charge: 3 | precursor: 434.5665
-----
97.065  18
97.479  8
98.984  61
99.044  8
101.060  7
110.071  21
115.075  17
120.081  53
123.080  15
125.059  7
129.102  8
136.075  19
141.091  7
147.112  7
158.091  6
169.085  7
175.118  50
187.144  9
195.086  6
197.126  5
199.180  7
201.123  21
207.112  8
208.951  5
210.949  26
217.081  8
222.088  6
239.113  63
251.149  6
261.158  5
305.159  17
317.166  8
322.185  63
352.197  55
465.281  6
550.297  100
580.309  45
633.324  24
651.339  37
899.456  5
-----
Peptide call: THLLDATDIFR (very strong, 99%)
Mods: none
Chemical formula: C58H92N16O18
Calculated monoisotopic mass: 1300.6776 Da
Mass error: +0.1 ppm
Intensity explained: 63%
Backbone bonds with an ion: 8 of 10
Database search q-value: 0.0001
Protein: ER-derived vesicles protein ERV15 (ERV15, P38312)
Protein's organism: Saccharomyces cerevisiae
Measured neutral mass: 1300.678 Da
Order not shown by the fragments: T1-H2, D8-I9
Assigned peaks: 175.12 (y(1)), 322.19 (y(2)), 550.30 (y(4)), 239.11 (b(2)), 352.20 (b(3)), 465.28 (b(4)), 580.31 (b(5)), 651.34 (b(6)), 158.09 (y(1)-NH3), 305.16 (y(2)-NH3), 317.17 (b(6)-H2O^2+), 217.08 (int. TD), 251.15 (int. HL), 261.16 (int. IF), 110.07 (immonium H), 120.08 (immonium F)

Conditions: Biological source: Saccharomyces cerevisiae. The sample: material: whole cell lysate, affinity pulldown eluate; medium: YPD; time: mid-exponential phase. The protease here was trypsin. Acquisition was done on Q Exactive.